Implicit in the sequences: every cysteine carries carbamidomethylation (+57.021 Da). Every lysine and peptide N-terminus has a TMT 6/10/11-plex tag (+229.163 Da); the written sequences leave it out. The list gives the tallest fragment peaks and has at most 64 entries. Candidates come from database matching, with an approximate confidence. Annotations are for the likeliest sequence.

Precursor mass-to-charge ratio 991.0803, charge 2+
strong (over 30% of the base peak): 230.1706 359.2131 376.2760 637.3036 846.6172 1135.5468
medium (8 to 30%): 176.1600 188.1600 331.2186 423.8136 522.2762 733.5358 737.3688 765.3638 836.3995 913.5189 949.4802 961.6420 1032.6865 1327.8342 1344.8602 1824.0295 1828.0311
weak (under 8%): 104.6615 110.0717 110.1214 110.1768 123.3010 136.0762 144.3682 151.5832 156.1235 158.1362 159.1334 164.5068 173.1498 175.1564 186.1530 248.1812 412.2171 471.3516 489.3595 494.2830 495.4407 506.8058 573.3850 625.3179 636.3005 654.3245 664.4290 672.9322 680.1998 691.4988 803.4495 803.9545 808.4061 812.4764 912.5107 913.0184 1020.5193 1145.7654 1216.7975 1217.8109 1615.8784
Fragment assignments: y1 376.2760, y2 733.5358, y3 846.6172, y4 961.6420, y5 1032.6865, y6 1145.7654, y6^2 573.3850, y7 1216.7975, y8 1344.8602, y8^2 672.9322, b1 359.2131, b2 522.2762, b3 637.3036, b4 765.3638, b5 836.3995, b6 949.4802, b7 1020.5193, b8 1135.5468, b10^2 803.4495, y8-NH3 1327.8342, a1 331.2186, a2 494.2830, a4 737.3688, a5 808.4061, int LK 471.3516, immonium Y 136.0762, cleaved tag 230.1706, b10^2 13C 803.9545, y7 13C 1217.8109
Leading candidate: EYDQALADLKK
Match probability: 99%
Intensity explained: 79%
Backbone bonds with an ion: 10 of 10
Precursor neutral mass: 1980.146 Da

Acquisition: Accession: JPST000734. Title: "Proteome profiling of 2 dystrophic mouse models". The analysed material came from Mus musculus. The proteins had been digested by trypsin. Tandem mass spectra were obtained on Q Exactive by means of HCD fragmentation.